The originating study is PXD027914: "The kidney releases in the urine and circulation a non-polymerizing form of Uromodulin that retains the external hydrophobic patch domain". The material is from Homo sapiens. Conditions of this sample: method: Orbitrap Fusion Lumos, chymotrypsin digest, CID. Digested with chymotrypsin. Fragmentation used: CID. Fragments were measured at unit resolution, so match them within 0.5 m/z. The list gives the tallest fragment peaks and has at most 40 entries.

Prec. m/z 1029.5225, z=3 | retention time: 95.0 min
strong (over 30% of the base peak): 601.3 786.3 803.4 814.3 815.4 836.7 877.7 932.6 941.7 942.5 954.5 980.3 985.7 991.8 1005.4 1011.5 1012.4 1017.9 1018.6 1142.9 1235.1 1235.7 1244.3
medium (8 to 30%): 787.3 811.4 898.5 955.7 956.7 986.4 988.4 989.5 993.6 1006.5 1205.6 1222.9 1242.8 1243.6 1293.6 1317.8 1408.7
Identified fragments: y7 803.4 | y9 1005.4 | y11 1205.6 | y22²⁺ 1243.6 | b5 601.3 | b7 814.3 | b8 942.5 | b15²⁺ 877.7 | b16²⁺ 941.7 | b20²⁺ 1142.9 | b22²⁺ 1242.8 | y9-NH3 988.4 | b16-H2O²⁺ 932.6 | y9 isotope 1006.5
Top hit: RSEIDNVKKQISNLQQSISDAEQRGEN
Certainty: fairly high
Elemental formula: C125H212N42O49
Monoisotopic mass: 3085.5388 Da
Share of listed intensity explained: 35%
Bonds covered: 8 of 26
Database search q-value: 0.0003
Protein: Keratin, type II cytoskeletal 1 (KRT1, P04264)
Specificity: one end was not made by the enzyme